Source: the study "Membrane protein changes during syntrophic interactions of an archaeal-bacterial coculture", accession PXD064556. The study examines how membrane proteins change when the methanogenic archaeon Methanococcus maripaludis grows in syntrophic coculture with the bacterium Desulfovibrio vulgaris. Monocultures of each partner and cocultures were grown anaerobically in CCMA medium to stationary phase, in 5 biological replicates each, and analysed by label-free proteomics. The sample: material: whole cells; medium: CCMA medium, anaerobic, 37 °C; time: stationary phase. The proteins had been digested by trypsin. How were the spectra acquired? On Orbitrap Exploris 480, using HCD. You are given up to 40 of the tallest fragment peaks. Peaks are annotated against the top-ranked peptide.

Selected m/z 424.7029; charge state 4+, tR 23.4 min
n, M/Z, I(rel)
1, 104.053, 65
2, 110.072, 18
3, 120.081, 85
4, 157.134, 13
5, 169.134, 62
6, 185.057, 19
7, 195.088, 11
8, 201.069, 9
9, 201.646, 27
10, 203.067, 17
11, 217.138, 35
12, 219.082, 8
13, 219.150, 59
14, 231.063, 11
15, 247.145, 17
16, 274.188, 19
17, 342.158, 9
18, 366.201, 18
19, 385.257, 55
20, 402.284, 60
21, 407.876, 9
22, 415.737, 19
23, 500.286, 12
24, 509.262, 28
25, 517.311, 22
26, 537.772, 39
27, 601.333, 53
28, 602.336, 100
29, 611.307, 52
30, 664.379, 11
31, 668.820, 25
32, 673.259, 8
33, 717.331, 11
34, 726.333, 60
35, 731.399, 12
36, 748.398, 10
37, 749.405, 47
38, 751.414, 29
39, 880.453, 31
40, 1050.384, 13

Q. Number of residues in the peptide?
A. Residues: 14.

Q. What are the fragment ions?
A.
y3 +VRK	402.284
y3++	201.646
y4 +D	517.311
y5 +F	664.379
y6 +S	751.414
y7 +E	880.453
y8++ +H	509.262
y9++ +G	537.772
y10++ +F	611.307
y10+++	407.876
y11++ +D	668.820
y12++ +D	726.333
y3-NH3	385.257
y4-NH3	500.286
y12-H2O++	717.331
a2	217.138
int(GH)	195.088
int(DD-CO)	203.067
int(DD)	231.063
int(FGH)	342.158
imm. M	104.053
imm. H	110.072
imm. F	120.081

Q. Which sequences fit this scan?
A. LMDDFGHESFDVRK, high

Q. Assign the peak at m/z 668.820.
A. The ion y11++ accounts for m/z 668.820: the last 11 residues (DFGHESFDVRK), charge 2+.

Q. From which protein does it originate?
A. DUF2193 domain-containing protein (MMP0961, Q6LYM9, Methanococcus maripaludis), residues 224 to 237.

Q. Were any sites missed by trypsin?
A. The peptide has 1, after R13.

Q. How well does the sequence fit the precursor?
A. The m/z should be 424.7003 in theory, so the error is +6.0 ppm.